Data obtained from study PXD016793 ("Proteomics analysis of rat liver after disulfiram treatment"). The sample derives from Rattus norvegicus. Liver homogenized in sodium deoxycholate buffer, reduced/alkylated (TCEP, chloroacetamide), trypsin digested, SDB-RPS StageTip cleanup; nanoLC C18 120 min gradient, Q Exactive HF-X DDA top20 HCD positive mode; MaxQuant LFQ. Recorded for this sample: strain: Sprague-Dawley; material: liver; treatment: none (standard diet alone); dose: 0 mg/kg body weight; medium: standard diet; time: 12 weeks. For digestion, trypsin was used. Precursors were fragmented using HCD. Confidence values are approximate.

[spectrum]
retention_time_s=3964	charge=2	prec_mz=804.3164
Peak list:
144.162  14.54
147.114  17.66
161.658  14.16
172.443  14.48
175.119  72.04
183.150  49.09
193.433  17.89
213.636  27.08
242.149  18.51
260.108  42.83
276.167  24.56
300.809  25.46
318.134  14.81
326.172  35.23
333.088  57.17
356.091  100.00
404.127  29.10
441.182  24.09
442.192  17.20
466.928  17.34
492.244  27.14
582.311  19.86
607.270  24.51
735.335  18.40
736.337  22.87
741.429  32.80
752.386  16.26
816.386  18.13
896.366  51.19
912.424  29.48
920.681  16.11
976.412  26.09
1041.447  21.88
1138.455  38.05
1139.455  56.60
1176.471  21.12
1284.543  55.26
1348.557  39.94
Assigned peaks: 175.119 = y1, 582.311 = y4, 816.386 = y6, 976.412 = y7, 1176.471 = y9, 1348.557 = y11, 260.108 = b2, 752.386 = y6-CH4SO, 1284.543 = y11-CH4SO, 333.088 = C(cam)GD internal, 404.127 = C(cam)GDA internal
Best match: VC(cam)GDAEC(cam)SM(ox)LMYR
ID confidence: fairly confident
Modifications: carbamidomethylation on C2, carbamidomethylation on C7 and oxidation on M9; Elemental formula: C63H102N18O23S4; Mass error: -4.1 ppm; Explained intensity: 34%; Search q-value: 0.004